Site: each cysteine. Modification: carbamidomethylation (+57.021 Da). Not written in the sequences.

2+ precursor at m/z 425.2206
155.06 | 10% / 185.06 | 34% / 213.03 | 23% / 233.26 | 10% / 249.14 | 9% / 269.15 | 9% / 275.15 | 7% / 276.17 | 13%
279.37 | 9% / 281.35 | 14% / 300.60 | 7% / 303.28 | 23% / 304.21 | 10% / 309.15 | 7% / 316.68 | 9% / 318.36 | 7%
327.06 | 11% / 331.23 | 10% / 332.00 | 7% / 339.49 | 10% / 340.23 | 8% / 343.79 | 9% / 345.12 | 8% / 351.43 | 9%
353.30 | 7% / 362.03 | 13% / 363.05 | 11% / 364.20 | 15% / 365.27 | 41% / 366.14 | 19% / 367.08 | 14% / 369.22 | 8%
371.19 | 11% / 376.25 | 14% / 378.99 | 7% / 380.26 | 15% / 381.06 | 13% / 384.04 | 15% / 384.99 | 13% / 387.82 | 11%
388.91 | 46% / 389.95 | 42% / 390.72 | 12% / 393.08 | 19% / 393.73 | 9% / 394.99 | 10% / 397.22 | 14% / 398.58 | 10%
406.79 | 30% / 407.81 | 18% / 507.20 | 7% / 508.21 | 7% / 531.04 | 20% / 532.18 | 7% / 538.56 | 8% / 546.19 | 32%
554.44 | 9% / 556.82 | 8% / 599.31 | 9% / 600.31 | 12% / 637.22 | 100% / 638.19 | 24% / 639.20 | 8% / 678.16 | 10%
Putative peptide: VIEDM[Oxidation]VK
How sure: strong, 90%
Calculated monoisotopic mass: 848.4314 Da; Intensity explained: 21%; Protein: NAD(P) transhydrogenase subunit beta (pntB, Q88RH4); Residues: 469-475; Protein's organism: Pseudomonas putida; Measured neutral mass: 848.427 Da; Residues the ladder does not order: V1-I2, M5-K7
Explained peaks: 393.08 y3, 508.21 y4, 637.22 y5, 213.03 b2, 185.06 a2, 638.19 y5 M+1

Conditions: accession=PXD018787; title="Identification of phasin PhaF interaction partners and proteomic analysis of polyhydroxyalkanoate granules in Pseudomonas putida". The sample was obtained from Pseudomonas putida KT2440. Sample conditions: strain: KT2440; material: PHA granules; medium: M63 nitrogen-limited minimal medium with 15 mM sodium octanoate; time: 24 hours; extract: glycerol gradient granule isolation. Proteins were cut into peptides with trypsin. The instrument in this experiment was LTQ Orbitrap Velos; ions were fragmented by CID. Fragments were measured at unit resolution, so match them within 0.5 m/z.